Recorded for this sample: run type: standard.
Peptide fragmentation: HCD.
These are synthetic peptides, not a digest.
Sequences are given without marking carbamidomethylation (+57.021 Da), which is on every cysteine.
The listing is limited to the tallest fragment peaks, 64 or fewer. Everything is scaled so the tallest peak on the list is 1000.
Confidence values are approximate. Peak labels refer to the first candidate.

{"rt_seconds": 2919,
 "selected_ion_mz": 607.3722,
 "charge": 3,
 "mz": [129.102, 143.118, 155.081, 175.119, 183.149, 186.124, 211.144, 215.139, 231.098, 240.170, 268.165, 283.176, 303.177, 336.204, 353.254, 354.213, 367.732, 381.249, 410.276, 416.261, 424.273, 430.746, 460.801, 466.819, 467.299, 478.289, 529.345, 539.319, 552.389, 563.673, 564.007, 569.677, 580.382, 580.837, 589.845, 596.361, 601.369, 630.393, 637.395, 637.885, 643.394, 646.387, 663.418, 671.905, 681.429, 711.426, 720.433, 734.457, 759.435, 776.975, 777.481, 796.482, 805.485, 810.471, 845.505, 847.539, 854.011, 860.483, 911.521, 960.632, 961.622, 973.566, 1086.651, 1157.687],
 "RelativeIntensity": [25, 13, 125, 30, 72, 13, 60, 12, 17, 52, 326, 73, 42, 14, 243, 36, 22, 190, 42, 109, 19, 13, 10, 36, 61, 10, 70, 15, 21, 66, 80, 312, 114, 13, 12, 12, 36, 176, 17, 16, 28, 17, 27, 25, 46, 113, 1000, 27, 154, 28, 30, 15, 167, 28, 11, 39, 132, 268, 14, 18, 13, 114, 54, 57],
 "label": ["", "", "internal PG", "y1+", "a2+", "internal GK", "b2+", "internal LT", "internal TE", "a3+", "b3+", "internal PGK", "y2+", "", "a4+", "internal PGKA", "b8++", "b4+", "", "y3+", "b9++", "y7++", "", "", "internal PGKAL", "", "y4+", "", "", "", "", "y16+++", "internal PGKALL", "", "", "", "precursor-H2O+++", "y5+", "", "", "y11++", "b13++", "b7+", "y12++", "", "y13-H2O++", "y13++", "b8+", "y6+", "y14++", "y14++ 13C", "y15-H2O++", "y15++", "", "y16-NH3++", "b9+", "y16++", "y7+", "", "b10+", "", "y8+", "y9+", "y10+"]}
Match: LPGIPGKALLTETLLQR
How sure: 99%
Modified residues: none
Elemental formula: C83H146N22O23
Calculated mass: 1819.0931 Da
Matched intensity: 90%
Backbone bonds with an ion: 16 of 16